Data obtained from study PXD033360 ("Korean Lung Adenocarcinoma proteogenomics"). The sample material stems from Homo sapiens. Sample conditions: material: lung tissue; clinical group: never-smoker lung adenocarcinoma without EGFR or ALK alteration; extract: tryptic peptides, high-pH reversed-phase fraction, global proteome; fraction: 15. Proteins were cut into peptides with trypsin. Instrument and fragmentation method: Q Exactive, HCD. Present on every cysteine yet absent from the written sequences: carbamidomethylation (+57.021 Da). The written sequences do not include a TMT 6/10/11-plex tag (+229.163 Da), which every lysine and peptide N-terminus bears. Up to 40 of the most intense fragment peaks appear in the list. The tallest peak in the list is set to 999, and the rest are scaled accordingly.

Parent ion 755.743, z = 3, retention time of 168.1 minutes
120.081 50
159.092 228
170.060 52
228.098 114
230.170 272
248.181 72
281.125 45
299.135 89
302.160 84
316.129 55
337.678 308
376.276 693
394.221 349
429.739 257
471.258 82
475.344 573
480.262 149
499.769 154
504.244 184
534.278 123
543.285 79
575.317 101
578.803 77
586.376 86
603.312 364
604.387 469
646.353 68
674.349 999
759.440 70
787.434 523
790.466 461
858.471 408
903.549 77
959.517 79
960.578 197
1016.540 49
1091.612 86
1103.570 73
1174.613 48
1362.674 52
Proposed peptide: GGCVALATGSAMGLWEVK (99%)
Modifications: only the fixed ones | Elemental formula: C94[13C]8H167N23[15N]2O28S2 | Monoisotopic mass: 2264.2063 Da | Matched intensity: 75% | Protein: C-type mannose receptor 2 (MRC2, Q9UBG0) | Residues: 616-633 | Organism: Homo sapiens | Precursor neutral mass: 2264.207 Da | Order not shown by the fragments: G1-C3
Fragment assignments: 376.28 [y1]; 475.34 [y2]; 604.39 [y3]; 790.47 [y4]; 903.55 [y5]; 960.58 [y6]; 1091.61 [y7]; 504.24 [b3]; 603.31 [b4]; 674.35 [b5]; 787.43 [b6]; 858.47 [b7]; 959.52 [b8]; 1016.54 [b9]; 1103.57 [b10]; 1174.61 [b11]; 1362.67 [b13]; 586.38 [y3-H2O]; 575.32 [a4]; 646.35 [a5]; 759.44 [a6]; 316.13 [int(WE)]; 159.09 [immonium W]; 230.17 [tag ion]